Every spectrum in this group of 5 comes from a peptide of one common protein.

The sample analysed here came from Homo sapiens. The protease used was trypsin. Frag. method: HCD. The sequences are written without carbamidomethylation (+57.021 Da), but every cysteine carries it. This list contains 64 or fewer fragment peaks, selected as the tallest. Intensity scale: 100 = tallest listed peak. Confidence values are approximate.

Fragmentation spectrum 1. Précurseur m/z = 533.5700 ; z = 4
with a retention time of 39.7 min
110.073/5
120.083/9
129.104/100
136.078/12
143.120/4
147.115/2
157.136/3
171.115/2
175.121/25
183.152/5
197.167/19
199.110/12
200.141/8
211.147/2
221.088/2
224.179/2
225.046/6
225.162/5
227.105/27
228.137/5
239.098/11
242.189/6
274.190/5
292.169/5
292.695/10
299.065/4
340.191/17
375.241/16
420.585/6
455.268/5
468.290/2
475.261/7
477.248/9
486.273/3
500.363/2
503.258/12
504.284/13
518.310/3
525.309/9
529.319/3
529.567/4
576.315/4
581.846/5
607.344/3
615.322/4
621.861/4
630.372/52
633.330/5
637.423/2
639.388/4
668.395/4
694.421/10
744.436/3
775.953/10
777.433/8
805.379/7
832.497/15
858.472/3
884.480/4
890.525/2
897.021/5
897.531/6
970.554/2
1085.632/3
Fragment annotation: y1 (175.121), y4 (518.310), y9++ (581.846), y10++ (630.372), y10+++ (420.585), y11++ (694.421), y12++ (775.953), y13++ (832.497), y14++ (897.021), y16+++ (668.395), b2 (242.189), b4 (468.290), b6 (744.436), y10-NH3++ (621.861), b2-H2O (224.179), b2-NH3 (225.162), p-NH3++++ (529.319), int IPE (340.191), int PELY (503.258), imm F (120.083), imm Y (136.078), p-NH3++++ 13C (529.567), y14++ 13C (897.531)
Matches:
1. KIPELYKPIFRVESQKR	secure

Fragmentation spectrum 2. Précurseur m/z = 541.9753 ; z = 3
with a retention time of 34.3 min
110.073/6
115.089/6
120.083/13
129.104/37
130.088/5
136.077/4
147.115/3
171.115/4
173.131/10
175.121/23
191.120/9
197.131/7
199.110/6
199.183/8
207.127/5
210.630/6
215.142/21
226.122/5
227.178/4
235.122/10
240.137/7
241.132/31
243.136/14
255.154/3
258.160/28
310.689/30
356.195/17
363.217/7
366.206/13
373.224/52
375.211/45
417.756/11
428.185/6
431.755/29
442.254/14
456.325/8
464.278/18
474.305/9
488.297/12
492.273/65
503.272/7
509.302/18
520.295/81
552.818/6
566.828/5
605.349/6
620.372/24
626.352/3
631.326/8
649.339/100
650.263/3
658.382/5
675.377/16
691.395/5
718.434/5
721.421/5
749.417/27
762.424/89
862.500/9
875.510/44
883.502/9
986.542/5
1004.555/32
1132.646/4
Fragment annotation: y1 (175.121), y3 (373.224), y4 (520.295), y5 (649.339), y6 (762.424), y7 (875.510), y8 (1004.555), y9 (1132.646), y9++ (566.828), b2 (258.160), b4 (492.273), b5 (620.372), b5++ (310.689), b6 (749.417), b6++ (375.211), b7 (862.500), b7++ (431.755), b8++ (488.297), b9++ (552.818), b10++ (626.352), y3-NH3 (356.195), y4-NH3 (503.272), y5-H2O (631.326), y8-H2O (986.542), y11-NH3++ (675.377), b2-NH3 (241.132), b6-H2O++ (366.206), a4 (464.278), a6 (721.421), int PT-CO (171.115), int PT (199.110), int IL-CO (199.183), int PH-CO (207.127), int EI-CO (215.142), int IL (227.178), int PH (235.122), int EI (243.136), int PHK (363.217), int PHKEI (605.349), int PHKEIL (718.434), imm H (110.073), imm F (120.083)
Matches:
1. TRPHKEILEFPTR	secure

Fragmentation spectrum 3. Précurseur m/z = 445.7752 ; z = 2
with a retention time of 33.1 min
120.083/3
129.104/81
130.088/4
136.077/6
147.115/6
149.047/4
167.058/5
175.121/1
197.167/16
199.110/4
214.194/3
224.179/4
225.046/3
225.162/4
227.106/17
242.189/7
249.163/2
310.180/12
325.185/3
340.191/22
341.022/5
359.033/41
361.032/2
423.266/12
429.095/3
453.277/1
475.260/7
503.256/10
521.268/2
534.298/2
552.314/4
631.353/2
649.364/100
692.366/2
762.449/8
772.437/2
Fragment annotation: y1 (147.115), y2 (310.180), y3 (423.266), y4 (552.314), y5 (649.364), y5++ (325.185), y6 (762.449), b2 (242.189), y1-H2O (129.104), y1-NH3 (130.088), y4-H2O (534.298), y5-H2O (631.353), b2-H2O (224.179), b2-NH3 (225.162), a2 (214.194), int PE-CO (199.110), int PE (227.106), int IPE (340.191), int IPEL (453.277), int PELY (503.256), imm Y (136.077)
Matches:
1. KIPELYK	secure

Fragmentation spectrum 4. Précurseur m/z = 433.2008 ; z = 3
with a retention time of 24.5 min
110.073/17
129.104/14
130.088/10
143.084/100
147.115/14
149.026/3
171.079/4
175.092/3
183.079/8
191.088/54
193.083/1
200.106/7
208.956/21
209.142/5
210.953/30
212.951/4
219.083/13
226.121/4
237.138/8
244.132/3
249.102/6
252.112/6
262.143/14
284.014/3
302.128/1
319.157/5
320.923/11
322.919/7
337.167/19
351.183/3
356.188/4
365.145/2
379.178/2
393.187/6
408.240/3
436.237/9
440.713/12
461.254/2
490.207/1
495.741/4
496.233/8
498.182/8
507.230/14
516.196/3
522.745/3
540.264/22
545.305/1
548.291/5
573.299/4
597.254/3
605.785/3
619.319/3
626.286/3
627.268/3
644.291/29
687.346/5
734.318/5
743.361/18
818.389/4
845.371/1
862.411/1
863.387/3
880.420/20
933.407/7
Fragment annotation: y1 (147.115), y2 (262.143), y3 (393.187), y4 (507.230), y5 (644.291), y6 (743.361), y7 (880.420), y7++ (440.713), y9++ (540.264), y10++ (605.785), b2 (219.083), y1-H2O (129.104), y1-NH3 (130.088), y2-H2O (244.132), y4-NH3 (490.207), y5-H2O (626.286), y5-NH3 (627.268), y7-H2O (862.411), y7-NH3 (863.387), y8-H2O++ (495.741), y8-NH3++ (496.233), a2 (191.088), int AQ (200.106), int HV-CO (209.142), int HV (237.138), int HN (252.112), int AQH (337.167), int VHN (351.183), int AQHV (436.237), int HNMD (498.182), imm H (110.073)
Matches:
1. SMAQHVHNMDK	secure

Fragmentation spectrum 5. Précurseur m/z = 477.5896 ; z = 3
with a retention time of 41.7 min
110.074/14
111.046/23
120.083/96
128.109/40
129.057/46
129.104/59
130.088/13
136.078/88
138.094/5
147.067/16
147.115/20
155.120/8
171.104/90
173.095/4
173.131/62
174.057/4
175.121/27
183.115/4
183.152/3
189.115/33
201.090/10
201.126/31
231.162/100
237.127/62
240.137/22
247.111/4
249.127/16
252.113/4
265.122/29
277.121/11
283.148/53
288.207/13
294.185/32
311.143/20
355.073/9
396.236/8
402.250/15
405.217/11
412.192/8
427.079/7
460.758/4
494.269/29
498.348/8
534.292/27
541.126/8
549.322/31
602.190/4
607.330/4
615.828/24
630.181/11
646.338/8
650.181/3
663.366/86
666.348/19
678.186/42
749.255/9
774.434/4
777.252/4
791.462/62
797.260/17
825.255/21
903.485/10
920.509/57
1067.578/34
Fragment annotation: y1 (175.121), y2 (288.207), y3 (402.250), y4 (549.322), y5 (663.366), y6 (791.462), y6++ (396.236), y7 (920.509), y7++ (460.758), y8 (1067.578), y8++ (534.292), y9++ (615.828), y10++ (666.348), b2 (201.126), y5-NH3 (646.338), y6-NH3 (774.434), y7-NH3 (903.485), b2-H2O (183.115), a2 (173.131), int TY-CO (237.127), int TY-H2O (247.111), int FE-CO (249.127), int TY (265.122), int FE (277.121), int YF-CO (283.148), int YF (311.143), int FEK (405.217), int TYF (412.192), imm F (120.083), imm Y (136.078)
Matches:
1. VTYFEKNFNLR	secure

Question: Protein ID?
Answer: Dedicator of cytokinesis protein 8 (DOCK8, Q8NF50).